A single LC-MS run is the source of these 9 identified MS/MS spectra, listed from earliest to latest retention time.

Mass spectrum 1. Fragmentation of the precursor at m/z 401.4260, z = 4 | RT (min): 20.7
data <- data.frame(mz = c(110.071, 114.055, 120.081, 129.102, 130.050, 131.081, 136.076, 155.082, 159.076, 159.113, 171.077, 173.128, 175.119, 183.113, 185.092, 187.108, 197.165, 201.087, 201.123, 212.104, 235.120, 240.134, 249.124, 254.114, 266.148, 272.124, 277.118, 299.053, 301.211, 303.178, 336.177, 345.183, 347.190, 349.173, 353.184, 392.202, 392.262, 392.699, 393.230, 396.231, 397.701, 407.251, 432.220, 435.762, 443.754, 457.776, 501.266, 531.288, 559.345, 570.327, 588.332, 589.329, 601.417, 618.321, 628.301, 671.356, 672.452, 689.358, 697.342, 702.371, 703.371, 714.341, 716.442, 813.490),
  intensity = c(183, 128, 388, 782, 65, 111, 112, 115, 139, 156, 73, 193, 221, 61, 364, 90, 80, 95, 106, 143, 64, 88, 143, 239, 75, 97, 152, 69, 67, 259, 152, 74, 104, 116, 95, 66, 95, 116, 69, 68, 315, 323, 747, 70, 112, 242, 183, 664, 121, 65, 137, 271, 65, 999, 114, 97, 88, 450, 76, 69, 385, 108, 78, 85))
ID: FESQSDDPHFHEK
Confidence in the match: 0.90
What each peak is: 110.071: Imm-H | 120.081: Imm-F | 129.102: y1-H2O | 249.124: a2 | 277.118: b2 | 349.173: y5(2+) | 397.701: y6(2+) | 697.342: y5
Likely co-fragmented peptide: SLKGTTVTPDKRKGL (4+), giving 201.123: b2 | 588.332: b6 | 601.417: y5 | 716.442: y6 | 813.490: y7

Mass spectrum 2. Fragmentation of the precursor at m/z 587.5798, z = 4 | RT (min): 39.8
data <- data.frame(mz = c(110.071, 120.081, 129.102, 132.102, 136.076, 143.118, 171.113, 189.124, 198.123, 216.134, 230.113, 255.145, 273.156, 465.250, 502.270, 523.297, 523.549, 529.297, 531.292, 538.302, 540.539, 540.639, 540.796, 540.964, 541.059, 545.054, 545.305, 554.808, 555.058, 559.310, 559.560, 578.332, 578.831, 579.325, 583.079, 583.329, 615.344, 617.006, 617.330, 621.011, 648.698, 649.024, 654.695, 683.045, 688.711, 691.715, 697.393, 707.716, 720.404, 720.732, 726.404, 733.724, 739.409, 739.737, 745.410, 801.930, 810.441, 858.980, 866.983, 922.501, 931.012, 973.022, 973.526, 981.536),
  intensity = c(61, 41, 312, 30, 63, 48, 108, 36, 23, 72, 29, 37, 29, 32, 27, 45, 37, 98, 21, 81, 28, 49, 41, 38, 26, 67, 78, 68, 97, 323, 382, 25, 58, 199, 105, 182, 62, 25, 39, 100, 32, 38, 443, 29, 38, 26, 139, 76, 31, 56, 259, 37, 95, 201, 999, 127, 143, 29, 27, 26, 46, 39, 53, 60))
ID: IGSKTQIPTQRYGRRPYGVGL
Confidence in the match: 0.90
What each peak is: 132.102: y1 | 136.076: Imm-Y | 143.118: a2 | 171.113: b2 | 189.124: y2 | 198.123: internal-SK-H2O | 216.134: internal-SK | 230.113: internal-TQ | 255.145: internal-GSK-H2O | 273.156: internal-GSK | 523.297: y18(4+) | 523.549: y18(4+) M+1 | 545.054: y19(4+) | 545.305: y19(4+) M+1 | 559.310: y20(4+) | 559.560: y20(4+) M+1 | 578.332: y15(3+) | 583.079: parent-H2O(4+) | 583.329: parent-NH3(4+) | 615.344: b6 | 621.011: y16(3+) | 654.695: y17(3+) | 697.393: y18(3+) | 720.404: b19(3+) | 720.732: b19(3+) M+1 | 726.404: y19(3+) | 739.409: b20(3+) | 739.737: b20(3+) M+1 | 745.410: y20(3+) | 801.930: y14-NH3(2+) | 810.441: y14(2+) | 866.983: y15(2+) | 922.501: y16-NH3(2+) | 931.012: y16(2+) | 973.022: y17-NH3(2+) | 973.526: y17-NH3(2+) M+1 | 981.536: y17(2+)

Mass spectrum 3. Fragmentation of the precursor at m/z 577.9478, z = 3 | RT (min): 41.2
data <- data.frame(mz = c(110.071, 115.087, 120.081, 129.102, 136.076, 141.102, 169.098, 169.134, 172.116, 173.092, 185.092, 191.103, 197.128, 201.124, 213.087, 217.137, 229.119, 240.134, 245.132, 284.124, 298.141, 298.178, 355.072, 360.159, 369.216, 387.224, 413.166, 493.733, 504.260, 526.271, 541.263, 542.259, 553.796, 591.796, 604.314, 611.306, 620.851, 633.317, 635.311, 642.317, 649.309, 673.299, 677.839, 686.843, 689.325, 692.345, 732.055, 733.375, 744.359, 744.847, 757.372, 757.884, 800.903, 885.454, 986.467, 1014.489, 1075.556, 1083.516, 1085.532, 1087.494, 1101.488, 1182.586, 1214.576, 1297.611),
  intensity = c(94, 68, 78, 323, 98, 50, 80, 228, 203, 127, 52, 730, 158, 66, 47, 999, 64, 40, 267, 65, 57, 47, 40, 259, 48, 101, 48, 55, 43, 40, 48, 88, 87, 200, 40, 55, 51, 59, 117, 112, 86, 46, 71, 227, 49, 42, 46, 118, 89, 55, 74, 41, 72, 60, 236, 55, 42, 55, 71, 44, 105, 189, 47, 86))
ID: MLDPAEKDEKGMPVTA
Confidence in the match: 0.90
What each peak is: 141.102: internal-PA-CO | 169.098: internal-PA | 169.134: internal-PV-CO | 173.092: y2-H2O | 185.092: internal-DP-CO | 191.103: y2 | 197.128: internal-PV | 201.124: internal-VT | 213.087: internal-DP | 217.137: a2 | 229.119: internal-LD | 245.132: b2 | 284.124: internal-DPA | 298.141: internal-PAE | 298.178: internal-PVT | 360.159: b3 | 369.216: y4-H2O | 387.224: y4 | 413.166: internal-DPAE | 541.263: internal-PAEKD | 677.839: y13-H2O(2+) | 686.843: y13(2+) | 744.359: y14(2+) | 800.903: y15(2+) | 1075.556: y10 | 1214.576: b11

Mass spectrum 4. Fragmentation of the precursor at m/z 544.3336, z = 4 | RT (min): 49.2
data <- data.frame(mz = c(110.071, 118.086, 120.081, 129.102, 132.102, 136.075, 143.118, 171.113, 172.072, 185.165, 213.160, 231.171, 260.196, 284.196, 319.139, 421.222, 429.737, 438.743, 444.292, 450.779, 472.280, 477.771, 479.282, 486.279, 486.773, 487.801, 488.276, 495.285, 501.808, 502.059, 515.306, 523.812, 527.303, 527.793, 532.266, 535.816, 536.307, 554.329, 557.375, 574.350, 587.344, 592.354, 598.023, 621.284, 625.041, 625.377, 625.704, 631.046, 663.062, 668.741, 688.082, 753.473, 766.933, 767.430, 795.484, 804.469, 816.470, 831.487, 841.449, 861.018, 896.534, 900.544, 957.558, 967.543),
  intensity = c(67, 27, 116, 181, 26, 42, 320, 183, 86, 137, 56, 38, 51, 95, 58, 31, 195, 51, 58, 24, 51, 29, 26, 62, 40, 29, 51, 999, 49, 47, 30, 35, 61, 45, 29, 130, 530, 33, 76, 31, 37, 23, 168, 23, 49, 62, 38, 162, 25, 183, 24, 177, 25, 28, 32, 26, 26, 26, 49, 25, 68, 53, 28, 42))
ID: AVLVALKRAQSELAAHQKKI
Confidence in the match: 0.90
What each peak is: 110.071: Imm-H | 132.102: y1 | 143.118: a2 | 171.113: b2 | 260.196: y2 | 284.196: b3 | 501.808: y18(4+) | 502.059: y18(4+) M+1 | 574.350: y15(3+) | 598.023: y16(3+) | 631.046: y17(3+) | 668.741: y18(3+) | 795.484: y7 | 804.469: y14(2+) | 861.018: y15(2+) | 896.534: y16(2+)
Likely co-fragmented peptide: NGFGRIGRLV (2+), giving 118.086: y1 | 172.072: b2 | 231.171: y2 | 319.139: b3 | 444.292: y4 | 532.266: b5 | 557.375: y5

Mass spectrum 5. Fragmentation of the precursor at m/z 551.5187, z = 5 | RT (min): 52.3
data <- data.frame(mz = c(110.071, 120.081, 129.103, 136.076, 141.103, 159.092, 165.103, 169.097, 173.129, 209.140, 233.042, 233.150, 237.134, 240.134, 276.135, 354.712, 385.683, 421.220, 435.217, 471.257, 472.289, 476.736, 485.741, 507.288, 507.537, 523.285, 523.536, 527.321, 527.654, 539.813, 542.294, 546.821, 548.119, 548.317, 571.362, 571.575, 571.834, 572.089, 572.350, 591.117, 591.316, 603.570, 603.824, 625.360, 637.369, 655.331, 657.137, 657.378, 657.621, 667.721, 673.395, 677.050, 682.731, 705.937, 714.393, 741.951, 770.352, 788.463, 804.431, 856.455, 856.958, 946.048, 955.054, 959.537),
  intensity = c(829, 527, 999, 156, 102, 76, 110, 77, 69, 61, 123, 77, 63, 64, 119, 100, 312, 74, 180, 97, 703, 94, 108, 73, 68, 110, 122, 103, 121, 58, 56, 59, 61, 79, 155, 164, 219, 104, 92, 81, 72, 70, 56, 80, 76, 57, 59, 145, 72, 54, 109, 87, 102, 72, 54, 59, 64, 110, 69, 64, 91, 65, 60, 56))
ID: KQVDPSITRRIFILGPSHHVPLSR
Confidence in the match: 0.90
What each peak is: 110.071: Imm-H | 120.081: b2-H2O(2+) | 240.134: b2-NH3 | 354.712: y6(2+) | 471.257: b4 | 472.289: y4 | 548.119: parent-NH3(5+) | 548.317: parent-NH3(5+) M+1 | 571.362: y5 | 655.331: internal-PSHHVP | 682.731: b18(3+) | 946.048: b17-H2O(2+) | 955.054: b17(2+)

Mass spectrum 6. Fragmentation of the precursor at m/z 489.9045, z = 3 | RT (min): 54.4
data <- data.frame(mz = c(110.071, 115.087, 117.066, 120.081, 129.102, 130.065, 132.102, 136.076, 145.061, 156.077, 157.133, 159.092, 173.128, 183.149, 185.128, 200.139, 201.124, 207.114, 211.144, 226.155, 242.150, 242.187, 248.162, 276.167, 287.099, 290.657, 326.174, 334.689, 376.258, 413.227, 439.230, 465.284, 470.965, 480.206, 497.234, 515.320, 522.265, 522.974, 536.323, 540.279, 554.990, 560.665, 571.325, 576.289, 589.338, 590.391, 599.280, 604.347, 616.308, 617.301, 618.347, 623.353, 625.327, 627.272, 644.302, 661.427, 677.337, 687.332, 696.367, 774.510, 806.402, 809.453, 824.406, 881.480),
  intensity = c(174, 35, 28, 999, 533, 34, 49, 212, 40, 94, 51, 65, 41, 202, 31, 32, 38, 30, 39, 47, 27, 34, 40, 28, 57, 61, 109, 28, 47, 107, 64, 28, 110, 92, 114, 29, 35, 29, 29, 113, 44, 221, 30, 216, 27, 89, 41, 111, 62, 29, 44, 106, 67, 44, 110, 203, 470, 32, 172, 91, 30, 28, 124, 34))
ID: PIDGNFFTYTRH
Confidence in the match: 0.99
What each peak is: 110.071: Imm-H | 120.081: Imm-F | 136.076: Imm-Y | 156.077: y1 | 183.149: a2 | 207.114: y3(2+) | 211.144: b2 | 287.099: internal-DGN | 326.174: b3 | 413.227: y3 | 480.206: b5-NH3 | 497.234: b5 | 522.265: internal-TYTR | 576.289: y4 | 616.308: a6 | 627.272: b6-NH3 | 644.302: b6 | 677.337: y5 | 806.402: y6-H2O | 824.406: y6

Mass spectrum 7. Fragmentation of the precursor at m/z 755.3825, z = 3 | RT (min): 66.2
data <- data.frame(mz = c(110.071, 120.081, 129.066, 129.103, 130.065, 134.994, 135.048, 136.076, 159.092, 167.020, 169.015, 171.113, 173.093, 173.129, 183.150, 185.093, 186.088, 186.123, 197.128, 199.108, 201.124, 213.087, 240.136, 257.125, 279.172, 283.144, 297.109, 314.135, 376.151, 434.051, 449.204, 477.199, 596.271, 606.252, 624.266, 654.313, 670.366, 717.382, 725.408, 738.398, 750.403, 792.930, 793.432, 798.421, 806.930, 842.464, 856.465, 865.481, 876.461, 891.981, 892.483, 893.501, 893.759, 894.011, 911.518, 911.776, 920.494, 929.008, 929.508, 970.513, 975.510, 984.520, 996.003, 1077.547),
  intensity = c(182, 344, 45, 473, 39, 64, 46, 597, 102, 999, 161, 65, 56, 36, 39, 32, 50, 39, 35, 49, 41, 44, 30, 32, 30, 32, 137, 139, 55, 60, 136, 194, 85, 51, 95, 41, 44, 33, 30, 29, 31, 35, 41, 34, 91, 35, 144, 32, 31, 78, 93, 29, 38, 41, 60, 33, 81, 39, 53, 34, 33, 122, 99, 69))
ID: KLKLEDFFARNSYVAGQYD
Confidence in the match: 0.90
What each peak is: 120.081: Imm-F | 136.076: Imm-Y | 257.125: internal-AGQ | 297.109: y2 | 798.421: b13-NH3(2+) | 806.930: b13(2+) | 856.465: b14(2+) | 891.981: b15(2+) | 892.483: b15(2+) M+1 | 920.494: b16(2+) | 975.510: b17-H2O(2+) | 984.520: b17(2+)

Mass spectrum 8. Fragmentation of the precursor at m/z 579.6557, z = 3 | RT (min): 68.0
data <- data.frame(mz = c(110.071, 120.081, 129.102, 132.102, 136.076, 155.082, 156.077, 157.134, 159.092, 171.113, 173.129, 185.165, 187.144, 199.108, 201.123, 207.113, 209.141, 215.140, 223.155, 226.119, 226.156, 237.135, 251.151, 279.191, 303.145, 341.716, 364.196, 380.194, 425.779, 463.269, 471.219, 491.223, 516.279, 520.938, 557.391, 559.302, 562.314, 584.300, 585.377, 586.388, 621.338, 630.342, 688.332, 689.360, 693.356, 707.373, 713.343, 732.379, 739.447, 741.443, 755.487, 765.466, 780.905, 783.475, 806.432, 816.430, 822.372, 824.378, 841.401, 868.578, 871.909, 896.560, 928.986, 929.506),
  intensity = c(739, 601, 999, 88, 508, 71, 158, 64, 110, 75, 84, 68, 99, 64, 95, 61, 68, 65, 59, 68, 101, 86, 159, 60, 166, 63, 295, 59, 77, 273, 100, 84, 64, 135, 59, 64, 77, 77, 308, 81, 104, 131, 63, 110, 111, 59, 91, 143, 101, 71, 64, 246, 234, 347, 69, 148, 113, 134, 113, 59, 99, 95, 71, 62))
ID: TLRTLPTLQELHLSD
Confidence in the match: 0.99
What each peak is: 110.071: Imm-H | 187.144: a2 | 215.140: b2 | 341.716: b6(2+) | 380.194: internal-ELH | 471.219: y4 | 584.300: y5 | 585.377: b5 | 713.343: y6 | 765.466: b7-H2O | 783.475: b7 | 824.378: y7-NH3 | 841.401: y7 | 896.560: b8

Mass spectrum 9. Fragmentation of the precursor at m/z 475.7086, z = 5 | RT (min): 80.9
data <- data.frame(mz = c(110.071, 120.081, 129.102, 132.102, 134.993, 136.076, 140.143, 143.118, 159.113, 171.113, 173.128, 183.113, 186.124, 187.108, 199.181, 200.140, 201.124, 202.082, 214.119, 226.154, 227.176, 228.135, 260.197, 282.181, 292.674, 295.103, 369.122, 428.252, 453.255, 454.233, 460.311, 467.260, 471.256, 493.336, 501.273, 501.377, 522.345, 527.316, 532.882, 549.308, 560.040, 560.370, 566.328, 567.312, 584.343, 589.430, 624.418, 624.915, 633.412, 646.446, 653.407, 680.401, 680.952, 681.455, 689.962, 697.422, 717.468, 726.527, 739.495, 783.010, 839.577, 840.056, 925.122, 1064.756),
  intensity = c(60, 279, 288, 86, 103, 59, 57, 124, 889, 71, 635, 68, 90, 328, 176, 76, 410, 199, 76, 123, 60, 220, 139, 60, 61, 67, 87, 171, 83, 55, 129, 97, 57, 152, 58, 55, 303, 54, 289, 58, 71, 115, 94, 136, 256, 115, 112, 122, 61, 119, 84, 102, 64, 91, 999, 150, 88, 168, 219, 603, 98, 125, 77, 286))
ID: SLINVGLISVSNLPKLPKLKKL
Confidence in the match: 0.99
What each peak is: 132.102: y1 | 143.118: internal-GL-CO | 159.113: internal-SV-CO | 171.113: internal-GL | 173.128: a2 | 183.113: b2-H2O | 186.124: internal-NV-CO | 187.108: internal-SV | 199.181: internal-LI-CO | 200.140: internal-IN-CO | 201.124: b2 | 202.082: internal-SN | 214.119: internal-NV | 226.154: internal-PK | 227.176: internal-LI | 228.135: internal-IN | 260.197: y2 | 428.252: b4 | 460.311: y12(3+) | 493.336: y13(3+) | 501.377: y4 | 522.345: y14(3+) | 527.316: b5 | 532.882: y9(2+) | 560.040: y15(3+) | 560.370: y15(3+) M+1 | 566.328: b6-H2O | 567.312: b6-NH3 | 584.343: b6 | 589.430: y10(2+) | 646.446: y11(2+) | 680.401: b7-NH3 | 680.952: y12-H2O(2+) | 681.455: y12-NH3(2+) | 689.962: y12(2+) | 697.422: b7 | 726.527: y6 | 739.495: y13(2+) | 783.010: y14(2+) | 1064.756: y9

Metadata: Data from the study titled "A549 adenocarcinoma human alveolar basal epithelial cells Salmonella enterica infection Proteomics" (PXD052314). Species listed for the study: Escherichia coli and Homo sapiens. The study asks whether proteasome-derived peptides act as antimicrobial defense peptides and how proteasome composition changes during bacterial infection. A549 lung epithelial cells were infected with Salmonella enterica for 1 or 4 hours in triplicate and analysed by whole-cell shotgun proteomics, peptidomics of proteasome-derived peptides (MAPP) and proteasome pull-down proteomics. Experimental condition: strain: A549; material: cells. The samples were not digested with a protease. Spectra were acquired by HCD fragmentation; the instrument was Orbitrap Exploris 480.